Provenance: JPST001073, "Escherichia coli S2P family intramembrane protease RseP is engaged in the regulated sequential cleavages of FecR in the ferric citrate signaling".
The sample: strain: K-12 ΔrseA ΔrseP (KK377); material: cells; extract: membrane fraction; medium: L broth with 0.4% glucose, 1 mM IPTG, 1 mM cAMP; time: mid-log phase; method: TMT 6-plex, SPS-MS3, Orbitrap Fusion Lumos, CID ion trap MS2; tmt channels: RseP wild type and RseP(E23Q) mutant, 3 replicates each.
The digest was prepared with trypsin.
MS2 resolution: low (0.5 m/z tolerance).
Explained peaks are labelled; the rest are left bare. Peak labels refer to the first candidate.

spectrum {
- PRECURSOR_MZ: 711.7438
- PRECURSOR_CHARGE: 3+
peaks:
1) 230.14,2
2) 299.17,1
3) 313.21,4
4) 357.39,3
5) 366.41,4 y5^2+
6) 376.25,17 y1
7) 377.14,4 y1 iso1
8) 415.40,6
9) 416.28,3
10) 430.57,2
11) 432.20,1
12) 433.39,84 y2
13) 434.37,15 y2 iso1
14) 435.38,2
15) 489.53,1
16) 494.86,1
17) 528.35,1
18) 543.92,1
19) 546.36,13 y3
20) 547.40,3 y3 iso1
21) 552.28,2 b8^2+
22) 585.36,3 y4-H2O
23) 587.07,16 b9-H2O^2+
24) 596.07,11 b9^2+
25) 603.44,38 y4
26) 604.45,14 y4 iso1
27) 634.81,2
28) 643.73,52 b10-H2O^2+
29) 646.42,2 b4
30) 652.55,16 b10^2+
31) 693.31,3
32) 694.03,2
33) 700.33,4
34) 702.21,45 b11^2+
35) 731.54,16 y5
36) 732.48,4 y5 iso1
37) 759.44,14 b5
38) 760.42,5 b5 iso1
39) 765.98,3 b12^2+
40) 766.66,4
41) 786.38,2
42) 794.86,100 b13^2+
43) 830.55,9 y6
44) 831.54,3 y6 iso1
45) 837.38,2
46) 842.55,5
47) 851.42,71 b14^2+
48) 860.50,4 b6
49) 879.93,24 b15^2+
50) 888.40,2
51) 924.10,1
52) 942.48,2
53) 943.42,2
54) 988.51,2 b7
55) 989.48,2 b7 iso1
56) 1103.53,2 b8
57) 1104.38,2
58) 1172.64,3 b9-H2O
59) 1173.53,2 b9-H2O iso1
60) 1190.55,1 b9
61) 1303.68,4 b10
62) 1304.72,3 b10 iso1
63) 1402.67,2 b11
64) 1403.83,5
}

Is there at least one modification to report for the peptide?
Yes. Mods: a TMT 6/10/11-plex tag on the N-terminus and a TMT 6/10/11-plex tag on K16.

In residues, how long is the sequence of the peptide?
The peptide is 16 residues long.

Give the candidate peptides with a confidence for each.
[+229.1629]-SISEITQDSLVQGLGK[+229.1629]
Match confidence: 99%
Next best: none